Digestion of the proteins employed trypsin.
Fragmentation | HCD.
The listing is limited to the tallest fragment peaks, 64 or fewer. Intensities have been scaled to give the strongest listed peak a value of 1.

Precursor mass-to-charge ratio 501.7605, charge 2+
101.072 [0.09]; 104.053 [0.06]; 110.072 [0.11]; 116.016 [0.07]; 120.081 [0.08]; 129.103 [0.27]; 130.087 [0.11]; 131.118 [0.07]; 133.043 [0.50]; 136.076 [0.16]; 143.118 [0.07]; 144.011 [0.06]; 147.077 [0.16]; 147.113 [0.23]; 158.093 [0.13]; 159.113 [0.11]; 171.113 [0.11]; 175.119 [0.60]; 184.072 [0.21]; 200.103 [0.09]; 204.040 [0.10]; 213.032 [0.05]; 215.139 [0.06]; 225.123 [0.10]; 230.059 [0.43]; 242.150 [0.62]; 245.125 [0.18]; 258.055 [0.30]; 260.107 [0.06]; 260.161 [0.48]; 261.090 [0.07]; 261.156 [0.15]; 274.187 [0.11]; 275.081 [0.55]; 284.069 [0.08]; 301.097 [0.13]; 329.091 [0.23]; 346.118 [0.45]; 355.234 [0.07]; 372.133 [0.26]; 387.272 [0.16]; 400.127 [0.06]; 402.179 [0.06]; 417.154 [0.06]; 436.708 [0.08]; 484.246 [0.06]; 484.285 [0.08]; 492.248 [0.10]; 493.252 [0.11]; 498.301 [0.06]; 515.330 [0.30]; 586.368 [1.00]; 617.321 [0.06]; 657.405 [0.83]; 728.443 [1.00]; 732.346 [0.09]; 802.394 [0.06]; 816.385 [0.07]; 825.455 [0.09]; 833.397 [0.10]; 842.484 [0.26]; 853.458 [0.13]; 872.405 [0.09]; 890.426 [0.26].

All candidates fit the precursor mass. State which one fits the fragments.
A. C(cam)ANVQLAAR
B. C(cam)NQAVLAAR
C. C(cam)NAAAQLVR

Final answer: C, C(cam)NAAAQLVR. b and y ions matched to peaks: 4 for A, 4 for B and 11 for C.

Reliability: 99%
Annotation: y5 (586.37); y7 (728.44); y6 (657.41); internal-QL (242.15); y1 (175.12); b2 (275.08); a1 (133.04); b3 (346.12); y4 (515.33); b2-NH3 (258.06); y8 (842.48); b3-NH3 (329.09); y3 (387.27); y1-NH3 (158.09); prec-NH3^2+ (493.25); y2 (274.19); y8-NH3 (825.46); Imm-Q (101.07); internal-AQ (200.10); b4-NH3 (400.13); b4 (417.15); y4-NH3 (498.30)